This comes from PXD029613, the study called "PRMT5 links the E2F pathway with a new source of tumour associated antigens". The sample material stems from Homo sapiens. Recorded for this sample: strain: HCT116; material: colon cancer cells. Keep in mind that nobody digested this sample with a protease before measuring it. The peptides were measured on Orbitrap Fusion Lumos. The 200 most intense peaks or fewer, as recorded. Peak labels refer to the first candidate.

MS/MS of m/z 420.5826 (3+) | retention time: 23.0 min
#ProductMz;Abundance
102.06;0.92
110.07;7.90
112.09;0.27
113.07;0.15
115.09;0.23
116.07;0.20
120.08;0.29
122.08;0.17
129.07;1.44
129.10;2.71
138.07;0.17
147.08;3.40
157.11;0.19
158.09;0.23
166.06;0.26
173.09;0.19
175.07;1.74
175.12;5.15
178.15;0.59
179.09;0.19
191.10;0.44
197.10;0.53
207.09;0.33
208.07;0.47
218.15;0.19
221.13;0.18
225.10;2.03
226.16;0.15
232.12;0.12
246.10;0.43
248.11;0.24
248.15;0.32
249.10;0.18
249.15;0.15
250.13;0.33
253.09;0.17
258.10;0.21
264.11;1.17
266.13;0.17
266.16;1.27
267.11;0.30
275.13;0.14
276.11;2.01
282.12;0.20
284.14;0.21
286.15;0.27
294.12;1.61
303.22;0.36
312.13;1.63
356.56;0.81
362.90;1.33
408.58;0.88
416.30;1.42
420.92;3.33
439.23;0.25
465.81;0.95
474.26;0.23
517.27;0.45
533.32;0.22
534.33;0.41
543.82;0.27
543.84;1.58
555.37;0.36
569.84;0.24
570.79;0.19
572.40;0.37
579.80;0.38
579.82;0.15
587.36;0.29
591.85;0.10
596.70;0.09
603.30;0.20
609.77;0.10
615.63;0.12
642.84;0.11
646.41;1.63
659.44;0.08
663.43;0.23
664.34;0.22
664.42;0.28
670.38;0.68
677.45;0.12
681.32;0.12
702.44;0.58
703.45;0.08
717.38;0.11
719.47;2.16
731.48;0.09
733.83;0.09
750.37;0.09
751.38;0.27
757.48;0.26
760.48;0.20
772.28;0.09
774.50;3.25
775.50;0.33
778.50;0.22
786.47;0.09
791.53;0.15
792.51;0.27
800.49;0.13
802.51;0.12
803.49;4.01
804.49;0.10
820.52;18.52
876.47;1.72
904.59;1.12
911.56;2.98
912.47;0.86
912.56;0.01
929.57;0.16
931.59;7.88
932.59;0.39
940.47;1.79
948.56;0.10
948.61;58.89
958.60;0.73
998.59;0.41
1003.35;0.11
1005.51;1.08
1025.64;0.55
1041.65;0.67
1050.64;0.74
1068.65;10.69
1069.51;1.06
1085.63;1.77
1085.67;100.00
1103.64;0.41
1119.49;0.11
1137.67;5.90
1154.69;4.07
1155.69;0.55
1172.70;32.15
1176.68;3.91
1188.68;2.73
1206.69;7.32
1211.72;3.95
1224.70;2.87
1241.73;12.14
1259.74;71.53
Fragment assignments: 175.12 y1, 303.22 y2, 416.30 y3, 572.40 y4, 719.47 y5, 820.52 y6, 948.61 y7, 1085.67 y8, 1172.70 y9, 175.07 b2, 312.13 b3, 1085.63 b9, 157.11 y1-H2O, 158.09 y1-NH3, 555.37 y4-NH3, 702.44 y5-NH3, 802.51 y6-H2O, 803.49 y6-NH3, 931.59 y7-NH3, 465.81 y7-H2O^2+, 1068.65 y8-NH3, 534.33 y8-H2O^2+, 1154.69 y9-H2O, 294.12 b3-H2O, 147.08 a2, 284.14 a3, 1259.74 p, 197.10 int SH-CO, 207.09 int SH-H2O, 225.10 int SH, 266.16 int HK, 533.32 int KTFR, 110.07 Imm-H, 112.09 Imm-R-NH3, 120.08 Imm-F, 703.45 y5-NH3 isotope, 804.49 y6-NH3 isotope, 932.59 y7-NH3 isotope, 1155.69 y9-H2O isotope
Interpretation: SSHKTFRIKR, probability 99%
Calculated monoisotopic mass: 1258.7258 Da | Share of listed intensity explained: 80% | Backbone bonds with an ion: 9 of 9 | Protein's organism: Homo sapiens | Precursor neutral mass: 1258.726 Da